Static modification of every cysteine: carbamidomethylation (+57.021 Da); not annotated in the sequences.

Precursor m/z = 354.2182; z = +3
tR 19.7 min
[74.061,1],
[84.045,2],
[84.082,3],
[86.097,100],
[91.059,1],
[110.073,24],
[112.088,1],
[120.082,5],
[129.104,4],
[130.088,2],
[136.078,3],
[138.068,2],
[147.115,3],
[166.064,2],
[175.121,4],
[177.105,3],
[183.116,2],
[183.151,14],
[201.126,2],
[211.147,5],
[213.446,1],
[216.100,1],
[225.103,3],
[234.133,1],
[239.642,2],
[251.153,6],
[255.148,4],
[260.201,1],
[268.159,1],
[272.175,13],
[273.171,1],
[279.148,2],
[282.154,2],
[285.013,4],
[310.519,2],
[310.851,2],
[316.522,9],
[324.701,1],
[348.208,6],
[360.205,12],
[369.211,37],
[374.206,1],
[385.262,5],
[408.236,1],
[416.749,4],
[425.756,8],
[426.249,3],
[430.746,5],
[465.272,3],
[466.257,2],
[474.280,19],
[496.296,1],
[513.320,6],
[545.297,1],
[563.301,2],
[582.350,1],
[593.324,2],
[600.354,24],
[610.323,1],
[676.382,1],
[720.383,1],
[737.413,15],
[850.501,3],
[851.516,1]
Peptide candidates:
#1 LPLHSQIPR, probability 99%
PTMs: none | Calculated monoisotopic mass: 1059.6189 Da | Intensity explained: 82% | Species: Homo sapiens | Order taken from the database: none
Ion assignments: 175.12 [y1+] | 272.18 [y2+] | 385.26 [y3+] | 513.32 [y4+] | 600.35 [y5+] | 737.41 [y6+] | 369.21 [y6++] | 850.50 [y7+] | 425.76 [y7++] | 474.28 [y8++] | 316.52 [y8+++] | 211.15 [b2+] | 676.38 [b6+] | 255.15 [y2-NH3+] | 496.30 [y4-NH3+] | 720.38 [y6-NH3+] | 360.21 [y6-H2O++] | 416.75 [y7-H2O++] | 465.27 [y8-H2O++] | 183.15 [a2+] | 216.10 [SQ internal] | 225.10 [HS internal] | 251.15 [LH internal] | 348.21 [PLH internal] | 563.30 [PLHSQ internal] | 84.05 [imm Q-NH3] | 86.10 [imm L/I] | 110.07 [imm H] | 112.09 [imm R-NH3]

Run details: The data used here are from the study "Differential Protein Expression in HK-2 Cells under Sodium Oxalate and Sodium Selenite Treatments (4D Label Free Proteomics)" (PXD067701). Origin (species): Homo sapiens. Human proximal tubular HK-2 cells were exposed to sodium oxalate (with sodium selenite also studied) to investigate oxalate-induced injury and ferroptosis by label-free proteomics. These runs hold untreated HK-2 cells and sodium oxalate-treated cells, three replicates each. Proteins were proteolysed with trypsin. Mass spectrometer: Q Exactive. Fragmentation method: HCD.